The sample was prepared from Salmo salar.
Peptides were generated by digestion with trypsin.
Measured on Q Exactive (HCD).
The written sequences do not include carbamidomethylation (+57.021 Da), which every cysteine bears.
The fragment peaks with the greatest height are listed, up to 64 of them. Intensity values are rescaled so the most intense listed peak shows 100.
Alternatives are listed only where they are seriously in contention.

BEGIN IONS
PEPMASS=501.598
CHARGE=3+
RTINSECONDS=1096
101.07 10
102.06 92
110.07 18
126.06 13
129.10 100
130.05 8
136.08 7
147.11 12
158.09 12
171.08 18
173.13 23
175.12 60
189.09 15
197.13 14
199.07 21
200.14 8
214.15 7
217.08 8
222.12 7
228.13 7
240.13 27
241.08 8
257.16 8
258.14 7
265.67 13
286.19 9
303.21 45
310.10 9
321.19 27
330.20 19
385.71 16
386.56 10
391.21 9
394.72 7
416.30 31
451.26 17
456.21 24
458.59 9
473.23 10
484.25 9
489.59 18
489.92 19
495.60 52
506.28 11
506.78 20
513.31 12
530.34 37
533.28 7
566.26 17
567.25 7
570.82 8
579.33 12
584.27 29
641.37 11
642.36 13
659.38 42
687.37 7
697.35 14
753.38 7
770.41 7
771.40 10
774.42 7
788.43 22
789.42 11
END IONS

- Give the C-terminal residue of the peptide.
  The residue is arginine (R).

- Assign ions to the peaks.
  imm. Q at 101.07, a1+ at 102.06, y1-NH3+ at 158.09, y1+ at 175.12, a2+ at 189.09, b2-H2O+ at 199.07, y3-NH3++ at 200.14, b2+ at 217.08, internal NI at 228.13, internal EK-H2O at 240.13, y4-NH3++ at 257.16, internal EK at 258.14, y4++ at 265.67, y2-NH3+ at 286.19, y2+ at 303.21, y5-H2O++ at 321.19, y5++ at 330.20, y6-H2O++ at 385.71, y9+++ at 386.56, y6++ at 394.72, y3+ at 416.30, y7++ at 451.26, b4-H2O+ at 456.21, y11+++ at 458.59, precursor-H2O+++ at 495.60, y8-H2O++ at 506.28, y8-NH3++ at 506.78, y4-NH3+ at 513.31, y4+ at 530.34, y9-NH3++ at 570.82, y9++ at 579.33, b5-H2O+ at 584.27, y5-H2O+ at 641.37, y5-NH3+ at 642.36, y5+ at 659.38, y11++ at 687.37, b6-H2O+ at 697.35, y6-H2O+ at 770.41, y6-NH3+ at 771.40, y6+ at 788.43

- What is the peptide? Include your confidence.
  ESEKQLEENIKR, 0.99